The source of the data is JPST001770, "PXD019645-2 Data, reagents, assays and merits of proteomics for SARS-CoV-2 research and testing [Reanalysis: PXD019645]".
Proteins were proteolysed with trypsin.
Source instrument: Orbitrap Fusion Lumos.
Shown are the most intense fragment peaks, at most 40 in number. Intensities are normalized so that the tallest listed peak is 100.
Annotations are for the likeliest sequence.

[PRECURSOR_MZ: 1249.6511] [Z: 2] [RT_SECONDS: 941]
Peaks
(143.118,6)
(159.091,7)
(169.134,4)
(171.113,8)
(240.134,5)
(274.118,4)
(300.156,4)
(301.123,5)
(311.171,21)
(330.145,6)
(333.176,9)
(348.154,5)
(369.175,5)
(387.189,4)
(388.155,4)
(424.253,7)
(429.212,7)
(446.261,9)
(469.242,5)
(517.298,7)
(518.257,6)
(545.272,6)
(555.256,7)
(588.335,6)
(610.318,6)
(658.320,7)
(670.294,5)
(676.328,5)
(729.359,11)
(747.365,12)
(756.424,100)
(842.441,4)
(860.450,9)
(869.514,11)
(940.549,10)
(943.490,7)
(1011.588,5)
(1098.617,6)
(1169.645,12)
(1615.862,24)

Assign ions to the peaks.
333.18 (y3 +GEK), 446.26 (y4 +I), 517.30 (y5 +A), 588.34 (y6 +A), 756.42 (y8 +PA), 869.51 (y9 +I), 940.55 (y10 +A), 1011.59 (y11 +A), 1098.62 (y12 +S), 1169.65 (y13 +A), 1615.86 (y17), 171.11 (b2 +AV), 300.16 (b3 +E), 387.19 (b4 +S), 369.18 (b4-H2O), 555.26 (b5-H2O), 670.29 (b6-NH3), 143.12 (a2), 240.13 (int PAA), 274.12 (int SW), 311.17 (int NPV), 330.15 (int PYS-H2O), 348.15 (int PYS), 424.25 (int PAAAI), 159.09 (imm W)

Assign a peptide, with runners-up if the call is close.
AVESWNPVPYSVASAAIPAAAIGEK
Confidence in the match: 99%

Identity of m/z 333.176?
Ion y3 is the peak at m/z 333.176: the last 3 residues (GEK), charge 1+.

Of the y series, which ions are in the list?
y3, y4, y5, y6, y8, y9, y10, y11, y12, y13 and y17.

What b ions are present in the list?
b2, b3 and b4.

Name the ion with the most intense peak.
m/z 756.424 is labelled y8, which refers to the last 8 residues (PAAAIGEK), charge 1+.